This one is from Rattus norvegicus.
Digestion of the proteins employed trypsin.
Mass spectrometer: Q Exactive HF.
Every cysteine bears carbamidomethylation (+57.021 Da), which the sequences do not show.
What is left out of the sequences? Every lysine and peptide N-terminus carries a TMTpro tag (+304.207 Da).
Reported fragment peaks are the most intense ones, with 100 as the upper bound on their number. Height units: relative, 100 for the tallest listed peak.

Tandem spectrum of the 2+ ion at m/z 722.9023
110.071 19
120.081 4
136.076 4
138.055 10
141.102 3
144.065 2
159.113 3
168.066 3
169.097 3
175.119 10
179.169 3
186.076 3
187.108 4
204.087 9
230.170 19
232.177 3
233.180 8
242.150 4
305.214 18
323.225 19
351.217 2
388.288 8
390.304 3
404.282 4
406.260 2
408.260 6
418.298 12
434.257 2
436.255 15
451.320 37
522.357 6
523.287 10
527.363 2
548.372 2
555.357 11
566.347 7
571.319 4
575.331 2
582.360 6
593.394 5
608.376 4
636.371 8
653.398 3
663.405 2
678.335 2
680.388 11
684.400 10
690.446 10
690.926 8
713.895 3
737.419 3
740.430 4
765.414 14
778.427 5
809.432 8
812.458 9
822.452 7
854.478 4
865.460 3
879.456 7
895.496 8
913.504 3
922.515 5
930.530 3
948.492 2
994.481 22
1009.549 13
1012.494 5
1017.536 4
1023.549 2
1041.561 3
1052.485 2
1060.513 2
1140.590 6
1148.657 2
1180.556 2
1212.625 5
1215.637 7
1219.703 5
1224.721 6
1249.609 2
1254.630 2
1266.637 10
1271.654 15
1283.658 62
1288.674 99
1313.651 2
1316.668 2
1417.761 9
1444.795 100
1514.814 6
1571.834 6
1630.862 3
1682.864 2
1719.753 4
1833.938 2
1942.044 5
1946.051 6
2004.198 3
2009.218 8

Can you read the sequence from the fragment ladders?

In neutral form, the 2+ precursor at m/z 722.9023 has a mass of 1443.790 Da.

Take water plus a proton (19.018) as the start and read the y series from the C-terminus:
y1 451.320: +432.302 = K(+304.21)
y2 566.347: +115.027 = D
y3 680.388: +114.041 = N
y4 809.432: +129.044 = E
y5 922.515: +113.083 = L/I
y6 1009.549: +87.034 = S
Delta (MH+ - last y): 435.25 = M with the terminal +304.21

Here is the b series, read from the N-terminus and starting from a proton (1.007):
b1 436.255: +435.248 = M with the terminal +304.21
b2 523.287: +87.032 = S
b3 636.371: +113.084 = L/I
b4 765.414: +129.043 = E
b5 879.456: +114.042 = N
b6 994.481: +115.025 = D
Difference between MH+ less water and the last b ion: 432.31 = K(+304.21)

It matches MSLENDK, which is 1443.789 Da by calculation. Caveat: nothing in these steps tells L from I.

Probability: 0.99
Annotated peaks: [(1444.80, "precursor"), (451.32, "y1"), (994.48, "b6"), (305.21, "tag ion"), (436.26, "b1"), (765.41, "b4"), (1009.55, "y6"), (680.39, "y3"), (523.29, "b2"), (809.43, "y4"), (636.37, "b3"), (879.46, "b5"), (566.35, "y2"), (408.26, "a1"), (922.52, "y5"), (608.38, "a3"), (713.90, "precursor-18^2+"), (737.42, "a4")]